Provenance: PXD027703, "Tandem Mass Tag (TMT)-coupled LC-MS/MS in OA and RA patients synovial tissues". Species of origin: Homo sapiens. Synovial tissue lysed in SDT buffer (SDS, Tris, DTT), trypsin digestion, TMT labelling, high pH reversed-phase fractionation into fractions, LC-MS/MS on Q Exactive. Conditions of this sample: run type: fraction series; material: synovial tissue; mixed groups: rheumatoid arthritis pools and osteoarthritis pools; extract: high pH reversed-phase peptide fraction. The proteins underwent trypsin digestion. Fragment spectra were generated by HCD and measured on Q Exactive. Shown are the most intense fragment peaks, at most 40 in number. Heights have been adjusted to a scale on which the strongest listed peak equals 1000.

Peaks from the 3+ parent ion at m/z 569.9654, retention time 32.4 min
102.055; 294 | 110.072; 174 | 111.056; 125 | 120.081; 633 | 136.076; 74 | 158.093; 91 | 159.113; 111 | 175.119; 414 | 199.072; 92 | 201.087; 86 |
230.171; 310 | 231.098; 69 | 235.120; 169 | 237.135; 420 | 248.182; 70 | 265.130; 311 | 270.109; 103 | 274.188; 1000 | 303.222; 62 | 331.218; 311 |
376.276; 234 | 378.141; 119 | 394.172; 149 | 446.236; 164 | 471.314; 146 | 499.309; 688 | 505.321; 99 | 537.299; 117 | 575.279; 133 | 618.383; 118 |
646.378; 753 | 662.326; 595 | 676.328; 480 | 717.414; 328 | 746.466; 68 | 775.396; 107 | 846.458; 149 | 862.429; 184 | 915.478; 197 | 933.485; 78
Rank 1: (+229.16)-TPAFAESVTEGDVR
Confidence in the match: confident
Next best: -
Modified residues: a TMT 6/10/11-plex tag on the N-terminus
Elemental formula: C71[13C]4H119N18[15N]O26
Error: +3.8 ppm
Share of listed intensity explained: 69%
Backbone bonds with an ion: 11 of 13
Organism: Homo sapiens
Precursor neutral mass: 1706.874 Da
Order taken from the database: P2-A3, G11-D12
Ions assigned: 102.055 = Imm-E; 120.081 = Imm-F; 158.093 = y1-NH3; 175.119 = y1; 201.087 = AE internal; 230.171 = tag ion; 231.098 = TE internal; 274.188 = y2; 303.222 = a1; 331.218 = b1; 446.236 = y4; 471.314 = a3; 499.309 = b3; 575.279 = y5; 618.383 = a4; 646.378 = b4; 676.328 = y6; 717.414 = b5; 775.396 = y7; 846.458 = b6; 862.429 = y8; 915.478 = b7-H2O; 933.485 = b7